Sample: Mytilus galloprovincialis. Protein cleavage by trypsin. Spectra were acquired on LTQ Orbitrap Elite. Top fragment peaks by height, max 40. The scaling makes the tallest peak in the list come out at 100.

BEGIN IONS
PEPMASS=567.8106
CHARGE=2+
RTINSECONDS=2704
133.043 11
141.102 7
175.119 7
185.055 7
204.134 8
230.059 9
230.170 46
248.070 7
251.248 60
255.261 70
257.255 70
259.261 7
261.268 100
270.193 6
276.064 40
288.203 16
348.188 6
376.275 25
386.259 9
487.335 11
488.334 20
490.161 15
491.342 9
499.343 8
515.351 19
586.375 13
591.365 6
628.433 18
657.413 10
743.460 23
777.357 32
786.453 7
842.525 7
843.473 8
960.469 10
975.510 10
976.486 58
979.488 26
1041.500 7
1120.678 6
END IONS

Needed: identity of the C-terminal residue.
Lysine, symbol K.

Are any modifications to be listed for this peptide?
Yes, list carbamidomethylation on C1 and a TMT 6/10/11-plex tag on K7.

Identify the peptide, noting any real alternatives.
C(+57.02)DVDIRK(+229.16)
Est. probability: 0.90

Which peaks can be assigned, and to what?
whole tag 230.170
b(2) 276.064
y(1) 376.275
y(4)-NH3 743.460
y(2)-NH3 515.351
y(3)-NH3 628.433
b(4) 490.161
a(1) 133.043
a(2) 248.070
y(5)-NH3 842.525

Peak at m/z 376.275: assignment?
mz=376.275; ion=y(1); description=the last residue (K), charge 1+

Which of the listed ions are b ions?
b2 and b4.